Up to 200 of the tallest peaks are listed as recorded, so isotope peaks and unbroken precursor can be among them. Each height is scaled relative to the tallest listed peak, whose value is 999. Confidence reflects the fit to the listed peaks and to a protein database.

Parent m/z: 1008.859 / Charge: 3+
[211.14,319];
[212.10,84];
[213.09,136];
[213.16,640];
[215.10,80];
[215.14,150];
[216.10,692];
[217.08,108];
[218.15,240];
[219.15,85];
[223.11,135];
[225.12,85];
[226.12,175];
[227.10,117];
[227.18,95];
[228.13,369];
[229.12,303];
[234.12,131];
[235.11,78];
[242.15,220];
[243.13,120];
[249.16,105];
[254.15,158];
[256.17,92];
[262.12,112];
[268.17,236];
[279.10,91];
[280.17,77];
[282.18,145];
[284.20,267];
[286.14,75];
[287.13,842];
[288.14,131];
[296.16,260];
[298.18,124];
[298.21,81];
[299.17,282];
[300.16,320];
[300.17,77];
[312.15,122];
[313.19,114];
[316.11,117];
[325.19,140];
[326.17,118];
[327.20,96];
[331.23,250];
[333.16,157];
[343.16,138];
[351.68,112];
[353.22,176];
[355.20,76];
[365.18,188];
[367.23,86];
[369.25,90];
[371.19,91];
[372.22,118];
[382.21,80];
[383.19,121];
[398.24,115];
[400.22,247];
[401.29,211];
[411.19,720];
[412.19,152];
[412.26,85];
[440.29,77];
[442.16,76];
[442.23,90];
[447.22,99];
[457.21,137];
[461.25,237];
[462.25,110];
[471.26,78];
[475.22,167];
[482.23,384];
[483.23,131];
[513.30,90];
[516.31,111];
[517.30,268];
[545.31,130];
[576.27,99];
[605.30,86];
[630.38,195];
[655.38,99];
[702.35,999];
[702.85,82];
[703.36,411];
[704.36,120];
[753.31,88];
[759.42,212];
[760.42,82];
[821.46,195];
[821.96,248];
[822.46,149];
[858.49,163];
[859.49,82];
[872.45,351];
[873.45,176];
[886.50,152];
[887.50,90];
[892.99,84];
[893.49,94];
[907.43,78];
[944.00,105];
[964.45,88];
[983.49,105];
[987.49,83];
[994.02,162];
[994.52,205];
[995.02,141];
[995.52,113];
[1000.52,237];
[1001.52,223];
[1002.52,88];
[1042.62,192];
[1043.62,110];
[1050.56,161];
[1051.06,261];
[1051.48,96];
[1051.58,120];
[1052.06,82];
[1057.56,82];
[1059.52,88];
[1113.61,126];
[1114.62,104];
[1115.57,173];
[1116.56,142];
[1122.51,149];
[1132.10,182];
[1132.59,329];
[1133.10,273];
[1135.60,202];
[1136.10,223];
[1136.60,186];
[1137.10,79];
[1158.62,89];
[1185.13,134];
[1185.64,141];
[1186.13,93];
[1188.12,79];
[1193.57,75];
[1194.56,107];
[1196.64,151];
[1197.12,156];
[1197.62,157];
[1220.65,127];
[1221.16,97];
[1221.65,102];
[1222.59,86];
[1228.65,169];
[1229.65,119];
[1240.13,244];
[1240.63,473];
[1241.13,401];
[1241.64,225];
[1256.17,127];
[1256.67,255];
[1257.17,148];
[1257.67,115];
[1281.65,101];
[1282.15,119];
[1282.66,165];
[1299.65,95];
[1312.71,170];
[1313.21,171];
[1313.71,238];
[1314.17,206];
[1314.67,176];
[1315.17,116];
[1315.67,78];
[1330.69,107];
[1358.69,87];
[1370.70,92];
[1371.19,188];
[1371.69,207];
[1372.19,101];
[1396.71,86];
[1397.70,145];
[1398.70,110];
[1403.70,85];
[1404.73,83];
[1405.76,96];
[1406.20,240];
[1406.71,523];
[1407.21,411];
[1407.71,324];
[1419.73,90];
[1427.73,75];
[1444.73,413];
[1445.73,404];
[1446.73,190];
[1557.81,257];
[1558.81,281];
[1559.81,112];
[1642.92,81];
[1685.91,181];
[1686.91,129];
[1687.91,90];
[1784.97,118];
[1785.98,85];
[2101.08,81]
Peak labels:
213.16 → b2
218.15 → y2
284.20 → b3
331.23 → y3
398.24 → b4
517.30 → y5
545.31 → b5
630.38 → y6
759.42 → y7
760.42 → y7 13C
821.46 → y15 2+
821.96 → y15 2+ 13C
822.46 → y15 2+ 13C2
858.49 → y8
859.49 → y8 13C
907.43 → b8-NH3
994.02 → y18 2+
994.52 → y18 2+ 13C
995.02 → y18 2+ 13C2
995.52 → y18 2+ 13C3
1042.62 → y10
1043.62 → y10 13C
1050.56 → y19 2+
1051.06 → y19 2+ 13C
1132.10 → y20 2+
1132.59 → y20 2+ 13C
1133.10 → y20 2+ 13C2
1240.13 → y22 2+
1240.63 → y22 2+ 13C
1241.13 → y22 2+ 13C2
1241.64 → y22 2+ 13C3
1370.70 → y24 2+
1397.70 → y25-NH3 2+
1406.20 → y25 2+
1406.71 → y25 2+ 13C
1407.21 → y25 2+ 13C2
1407.71 → y25 2+ 13C3
Match: VIANFSEYLTEDQRISDALVELGELAK isolated at M+1 (65%) / VIANFSEYLTEDQ(+0.98)RISDALVELGELAK (15%)
A deamidated peptide is hard to tell from a heavier isotope of the unmodified one.
Observed mass: 3023.555 Da (M+1 peak)

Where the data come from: Sample species: Aliivibrio salmonicida LFI1238. enzyme=trypsin. Precursors were fragmented using HCD; instrument: Q Exactive.